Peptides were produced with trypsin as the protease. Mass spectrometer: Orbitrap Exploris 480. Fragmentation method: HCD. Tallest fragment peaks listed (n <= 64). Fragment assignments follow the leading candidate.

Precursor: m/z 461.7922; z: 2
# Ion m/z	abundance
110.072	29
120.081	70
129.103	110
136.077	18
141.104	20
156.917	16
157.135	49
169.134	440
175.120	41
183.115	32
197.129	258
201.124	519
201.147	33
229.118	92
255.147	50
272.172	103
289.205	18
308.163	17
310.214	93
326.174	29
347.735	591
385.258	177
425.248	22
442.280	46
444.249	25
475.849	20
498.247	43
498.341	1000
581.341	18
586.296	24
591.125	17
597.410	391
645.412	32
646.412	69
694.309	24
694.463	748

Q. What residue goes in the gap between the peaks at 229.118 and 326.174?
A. The gap is 97.056, which matches proline (P), residue mass 97.053.

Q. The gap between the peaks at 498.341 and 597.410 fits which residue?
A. The spacing comes out at 99.069. That corresponds to valine (V), residue mass 99.068.

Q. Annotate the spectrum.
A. 169.134 [int(PV-CO)] | 175.120 [y1] | 197.129 [int(PV)] | 201.124 [a2] | 229.118 [b2] | 255.147 [y2-NH3] | 272.172 [y2] | 308.163 [b3-H2O] | 310.214 [int(LPV)] | 326.174 [b3] | 347.735 [y6^2] | 385.258 [y3] | 498.341 [y4] | 597.410 [y5] | 694.463 [y6]

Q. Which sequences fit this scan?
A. DLPVLLPR, probability 99%

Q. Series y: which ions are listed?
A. y1, y2, y3, y4, y5 and y6.

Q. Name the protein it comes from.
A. Leucine--tRNA ligase (leuS, A0A6N7IVA9, Desulfofundulus thermobenzoicus), residues 455 to 462; it is shared, with other genes numbering 1.